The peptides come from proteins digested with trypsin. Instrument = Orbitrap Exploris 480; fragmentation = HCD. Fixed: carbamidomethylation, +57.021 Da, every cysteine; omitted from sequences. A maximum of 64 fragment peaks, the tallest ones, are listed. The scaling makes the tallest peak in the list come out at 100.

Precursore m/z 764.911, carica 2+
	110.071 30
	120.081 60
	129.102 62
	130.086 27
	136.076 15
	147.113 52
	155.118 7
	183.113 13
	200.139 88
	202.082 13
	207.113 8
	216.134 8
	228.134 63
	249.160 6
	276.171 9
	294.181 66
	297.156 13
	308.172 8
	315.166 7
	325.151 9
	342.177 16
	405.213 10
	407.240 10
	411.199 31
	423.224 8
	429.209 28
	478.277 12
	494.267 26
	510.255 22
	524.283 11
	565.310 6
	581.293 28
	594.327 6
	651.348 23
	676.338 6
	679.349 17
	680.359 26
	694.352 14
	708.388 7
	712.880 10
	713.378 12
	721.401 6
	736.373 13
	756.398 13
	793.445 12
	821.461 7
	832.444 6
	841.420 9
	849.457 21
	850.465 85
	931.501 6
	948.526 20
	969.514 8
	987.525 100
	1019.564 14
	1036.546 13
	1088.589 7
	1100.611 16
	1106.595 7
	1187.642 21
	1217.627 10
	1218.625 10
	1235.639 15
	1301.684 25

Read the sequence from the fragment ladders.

The neutral mass calculated from the precursor m/z 764.911 and charge 2+ is 1527.807 Da.

y ladder, starting at 19.018 for water plus a proton, read from the C-terminus:
y1 147.113: +128.095 = K
y2 294.181: +147.068 = F
y3 423.224: +129.043 = E
y4 510.255: +87.031 = S
y5 581.293: +71.038 = A
y6 680.359: +99.066 = V
y7 793.445: +113.086 = L/I
y8 850.465: +57.020 = G
y9 987.525: +137.060 = H
y10 1100.611: +113.086 = L/I
y11 1187.642: +87.031 = S
y12 1301.684: +114.042 = N
Intact peptide (MH+) less the final y ion: 227.13 = a gap, perhaps A + R, or L/I + N, or Q + V

b ladder from the N-terminus, baseline proton = 1.007:
b2 228.134: +227.127 = a gap, perhaps A + R, or L/I + N, or Q + V
b3 342.177: +114.043 = N
b4 429.209: +87.032 = S
b6 679.349: +250.140 = a gap, perhaps H + L/I
b7 736.373: +57.024 = G
b8 849.457: +113.084 = L/I
b9 948.526: +99.069 = V
b10 1019.564: +71.038 = A
b11 1106.595: +87.031 = S
b12 1235.639: +129.044 = E
Step from the final b ion to the whole peptide (MH+ - H2O): 275.17 = a gap, perhaps F + K

So far the sequence reads [227.127 Da]NSLHGLVASEFK, with masses in place of the unread parts. L is written for L/I.

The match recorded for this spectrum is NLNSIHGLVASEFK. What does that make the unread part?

227.127: NL, 227.127 by calculation
The whole peptide comes to 1527.805 Da, against 1527.807 measured.

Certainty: 0.99
Fragment assignments: 147.113 = y1, 294.181 = y2, 423.224 = y3, 510.255 = y4, 581.293 = y5, 680.359 = y6, 793.445 = y7, 850.465 = y8, 987.525 = y9, 494.267 = y9^2, 1100.611 = y10, 1187.642 = y11, 594.327 = y11^2, 1301.684 = y12, 651.348 = y12^2, 228.134 = b2, 342.177 = b3, 429.209 = b4, 679.349 = b6, 736.373 = b7, 849.457 = b8, 948.526 = b9, 1019.564 = b10, 1106.595 = b11, 1235.639 = b12, 129.102 = y1-H2O, 130.086 = y1-NH3, 276.171 = y2-H2O, 405.213 = y3-H2O, 969.514 = y9-H2O, 325.151 = b3-NH3, 411.199 = b4-H2O, 524.283 = b5-H2O, 931.501 = b9-NH3, 1088.589 = b11-H2O, 1217.627 = b12-H2O, 200.139 = a2, 821.461 = a8, 756.398 = prec-NH3^2, 202.082 = int(NS), 297.156 = int(LNS-H2O), 308.172 = int(IHG), 315.166 = int(LNS), 407.240 = int(HGLV), 110.071 = Imm-H, 120.081 = Imm-F, 1218.625 = b12-H2O iso1